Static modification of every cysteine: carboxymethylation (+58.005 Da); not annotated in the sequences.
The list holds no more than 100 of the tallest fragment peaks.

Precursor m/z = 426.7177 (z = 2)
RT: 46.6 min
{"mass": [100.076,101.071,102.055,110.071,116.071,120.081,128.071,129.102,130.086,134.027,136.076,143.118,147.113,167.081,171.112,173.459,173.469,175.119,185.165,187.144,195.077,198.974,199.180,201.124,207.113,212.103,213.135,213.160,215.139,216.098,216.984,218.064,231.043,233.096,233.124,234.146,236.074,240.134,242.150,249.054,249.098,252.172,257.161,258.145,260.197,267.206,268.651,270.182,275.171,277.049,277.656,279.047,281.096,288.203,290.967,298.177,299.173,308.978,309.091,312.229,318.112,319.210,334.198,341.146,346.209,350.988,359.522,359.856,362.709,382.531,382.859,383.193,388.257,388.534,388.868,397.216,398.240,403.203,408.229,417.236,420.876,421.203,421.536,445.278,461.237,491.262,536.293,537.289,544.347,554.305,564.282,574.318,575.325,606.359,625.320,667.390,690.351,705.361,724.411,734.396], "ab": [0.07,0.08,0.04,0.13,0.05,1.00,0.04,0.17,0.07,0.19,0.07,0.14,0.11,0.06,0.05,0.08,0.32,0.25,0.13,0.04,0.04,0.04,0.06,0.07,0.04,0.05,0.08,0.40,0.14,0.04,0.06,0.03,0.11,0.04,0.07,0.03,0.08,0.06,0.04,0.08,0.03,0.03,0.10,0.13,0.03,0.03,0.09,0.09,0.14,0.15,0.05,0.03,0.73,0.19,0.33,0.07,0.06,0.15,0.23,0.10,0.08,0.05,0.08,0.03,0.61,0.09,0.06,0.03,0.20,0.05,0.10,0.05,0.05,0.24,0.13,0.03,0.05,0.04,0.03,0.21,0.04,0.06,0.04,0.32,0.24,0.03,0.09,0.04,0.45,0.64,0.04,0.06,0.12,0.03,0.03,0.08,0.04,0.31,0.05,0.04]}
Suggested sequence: FCVGLQK [99%]
Elemental formula: C38H61N9O11S
Mass error: -0.3 ppm
Matched intensity: 34%
Bond coverage: 6 of 6
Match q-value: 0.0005
Residues whose order the peaks leave open: none
Ion assignments:
m/z 101.071: immonium Q
m/z 120.081: immonium F
m/z 129.102: y1-H2O
m/z 130.086: y1-NH3
m/z 147.113: y1
m/z 257.161: y2-H2O
m/z 258.145: y2-NH3
m/z 270.182: internal VGL
m/z 275.171: y2
m/z 281.096: a2
m/z 299.173: internal GLQ
m/z 309.091: b2
m/z 318.112: internal CVG
m/z 388.257: y3
m/z 398.240: internal VGLQ
m/z 445.278: y4
m/z 544.347: y5
m/z 705.361: y6

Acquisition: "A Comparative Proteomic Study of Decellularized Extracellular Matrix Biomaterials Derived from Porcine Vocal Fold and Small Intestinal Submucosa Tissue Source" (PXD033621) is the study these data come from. Sample: Sus scrofa. Vocal fold dECM made by NaCl lysis, nuclease and isopropanol washes, then cryomilling. Lysates run as a single stacking gel band, reduced with DTT, alkylated with iodoacetic acid, trypsin digested. Nano-LC C18 3 h gradient, Orbitrap Fusion, HCD top speed. Recorded for this sample: material: vocal fold; treatment: decellularized. Proteolytic enzyme: trypsin. Instrument of acquisition: Orbitrap Fusion.